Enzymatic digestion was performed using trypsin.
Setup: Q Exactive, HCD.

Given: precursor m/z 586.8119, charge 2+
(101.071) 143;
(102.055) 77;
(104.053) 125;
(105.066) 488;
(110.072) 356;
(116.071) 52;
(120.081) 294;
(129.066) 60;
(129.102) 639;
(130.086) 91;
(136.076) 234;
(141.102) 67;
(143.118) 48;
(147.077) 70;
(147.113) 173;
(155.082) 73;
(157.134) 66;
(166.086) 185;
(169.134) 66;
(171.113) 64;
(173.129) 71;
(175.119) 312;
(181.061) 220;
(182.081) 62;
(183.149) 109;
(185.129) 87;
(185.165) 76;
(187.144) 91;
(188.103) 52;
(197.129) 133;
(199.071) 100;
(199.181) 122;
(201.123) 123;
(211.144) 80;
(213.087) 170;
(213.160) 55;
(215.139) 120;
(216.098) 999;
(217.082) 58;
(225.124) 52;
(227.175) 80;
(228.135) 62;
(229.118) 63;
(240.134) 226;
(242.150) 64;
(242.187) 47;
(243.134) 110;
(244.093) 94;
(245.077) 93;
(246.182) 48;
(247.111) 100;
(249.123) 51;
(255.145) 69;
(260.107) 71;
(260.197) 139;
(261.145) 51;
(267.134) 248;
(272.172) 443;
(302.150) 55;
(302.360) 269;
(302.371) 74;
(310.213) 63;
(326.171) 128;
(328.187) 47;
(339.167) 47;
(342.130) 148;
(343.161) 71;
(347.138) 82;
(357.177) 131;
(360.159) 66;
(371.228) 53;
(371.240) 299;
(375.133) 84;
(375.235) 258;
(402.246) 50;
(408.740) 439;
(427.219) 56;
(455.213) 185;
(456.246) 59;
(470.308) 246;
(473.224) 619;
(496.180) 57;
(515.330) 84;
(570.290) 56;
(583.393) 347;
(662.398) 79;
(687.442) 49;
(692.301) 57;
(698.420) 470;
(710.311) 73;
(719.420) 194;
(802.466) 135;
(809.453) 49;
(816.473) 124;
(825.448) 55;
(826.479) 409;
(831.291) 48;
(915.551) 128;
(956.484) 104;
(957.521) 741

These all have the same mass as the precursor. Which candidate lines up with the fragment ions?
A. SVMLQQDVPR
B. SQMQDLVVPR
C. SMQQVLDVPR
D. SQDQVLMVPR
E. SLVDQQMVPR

B

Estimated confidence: secure
Ion assignments:
  101.071 Q immonium
  104.053 M immonium
  175.119 y1
  188.103 a2
  199.071 b2-NH3
  216.098 b2
  255.145 y2-NH3
  272.172 y2
  328.187 int. DLV
  347.138 b3
  357.177 int. QDL
  371.240 y3
  375.133 int. MQD
  456.246 int. QDLV
  470.308 y4
  583.393 y5
  698.420 y6
  809.453 y7-NH3
  826.479 y7
  957.521 y8